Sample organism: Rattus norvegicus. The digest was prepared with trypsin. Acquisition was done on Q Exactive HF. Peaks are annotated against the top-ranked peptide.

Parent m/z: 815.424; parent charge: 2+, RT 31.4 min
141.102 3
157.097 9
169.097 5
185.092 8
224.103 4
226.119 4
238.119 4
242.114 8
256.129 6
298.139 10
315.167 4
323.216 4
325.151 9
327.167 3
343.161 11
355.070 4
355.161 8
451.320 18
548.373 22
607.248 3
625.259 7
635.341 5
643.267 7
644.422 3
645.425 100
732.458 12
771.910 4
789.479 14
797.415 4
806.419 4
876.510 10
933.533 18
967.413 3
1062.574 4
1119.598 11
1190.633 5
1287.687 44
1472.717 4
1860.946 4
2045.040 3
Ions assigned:
451.320  y1 +K[TMTpro]
548.373  y2 +P
645.425  y3 +P
732.458  y4 +S
789.479  y5 +G
876.510  y6 +S
933.533  y7 +G
1062.574  y8 +E
1119.598  y9 +G
1190.633  y10 +A
1287.687  y11 +P
771.910  y14++ +PGT
185.092  b2 +SP
242.114  b3 +G
343.161  b4 +T
635.341  y11-H2O++
224.103  b3-H2O
325.151  b4-H2O
967.413  b12-H2O
157.097  a2
315.167  a4
806.419  prec-H2O++
141.102  int(PA-CO)
169.097  int(PA)
226.119  int(PAG)
238.119  int(PGT-H2O)
256.129  int(PGT)
327.167  int(GTPA)
355.161  int(PAGE)
Assignment: SPGTPAGEGSGSPPK[TMTpro] (prob. 0.99)
Modifications: a TMTpro tag on K15
Elemental formula: C63[13C]7H113N17[15N]2O25
Calculated monoisotopic mass: 1628.8331 Da
Backbone bonds with an ion: 14 of 14
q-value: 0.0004
Taxon: Rattus norvegicus